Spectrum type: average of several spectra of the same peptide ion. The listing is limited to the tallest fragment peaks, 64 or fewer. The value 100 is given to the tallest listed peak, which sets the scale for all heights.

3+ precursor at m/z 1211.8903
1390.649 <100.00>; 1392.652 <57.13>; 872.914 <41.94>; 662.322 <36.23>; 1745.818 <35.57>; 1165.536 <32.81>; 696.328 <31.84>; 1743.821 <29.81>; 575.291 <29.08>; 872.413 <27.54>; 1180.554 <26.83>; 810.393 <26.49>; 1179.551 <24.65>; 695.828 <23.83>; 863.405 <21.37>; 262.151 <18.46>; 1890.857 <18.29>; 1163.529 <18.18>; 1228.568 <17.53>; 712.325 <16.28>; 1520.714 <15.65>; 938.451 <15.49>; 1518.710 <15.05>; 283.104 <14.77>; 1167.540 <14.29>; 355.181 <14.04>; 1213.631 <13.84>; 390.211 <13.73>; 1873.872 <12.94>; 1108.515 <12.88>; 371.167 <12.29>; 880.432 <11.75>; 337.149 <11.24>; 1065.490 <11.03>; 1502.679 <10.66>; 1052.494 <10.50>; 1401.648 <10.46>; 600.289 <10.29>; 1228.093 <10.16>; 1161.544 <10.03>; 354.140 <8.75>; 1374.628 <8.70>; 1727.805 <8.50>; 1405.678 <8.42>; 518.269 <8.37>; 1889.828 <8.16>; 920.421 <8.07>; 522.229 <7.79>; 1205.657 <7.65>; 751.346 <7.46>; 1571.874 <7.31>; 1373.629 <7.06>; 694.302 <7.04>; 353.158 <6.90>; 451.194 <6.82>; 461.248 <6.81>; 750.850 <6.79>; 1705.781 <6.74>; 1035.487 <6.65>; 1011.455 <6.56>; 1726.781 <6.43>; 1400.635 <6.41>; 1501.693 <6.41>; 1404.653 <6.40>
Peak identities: [(262.151, "y2 +SR"), (390.211, "y3 +Q"), (461.248, "y4 +A"), (518.269, "y5 +G"), (575.291, "y6 +G"), (662.322, "y7 +S"), (1108.515, "y11"), (1165.536, "y12 +G"), (1390.649, "y14 +PQ"), (695.828, "y14 2+"), (1518.710, "y15 +Q"), (1743.821, "y17 +PQ"), (872.413, "y17 2+"), (371.167, "b5"), (1705.781, "b20"), (1890.857, "b22 +GQ"), (1373.629, "y14-NH3"), (750.850, "y15-H2O 2+"), (751.346, "y15-NH3 2+"), (1726.781, "y17-NH3"), (283.104, "b4-NH3"), (353.158, "b5-H2O"), (354.140, "b5-NH3"), (451.194, "b6-NH3"), (522.229, "b7-NH3"), (863.405, "b11-H2O"), (920.421, "b12-H2O"), (1501.693, "b19-H2O"), (1502.679, "b19-NH3"), (696.328, "y14 2+ isotope"), (872.914, "y17 2+ isotope"), (1374.628, "y14-NH3 isotope"), (1727.805, "y17-NH3 isotope")]
Call: QGGGAPAGGN[Deamidated]IGGGQPQGGWGQPQQPQGGNQFSGGAQSR (good)
Calculated mass: 3632.6489 Da; Organism: Escherichia coli; Residues whose order the peaks leave open: Q1-A5, P6-W20, G21-Q22, P23-Q24, P26-Q27, G29-F32, S38-R39

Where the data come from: Source species: Escherichia coli. These are HCD spectra.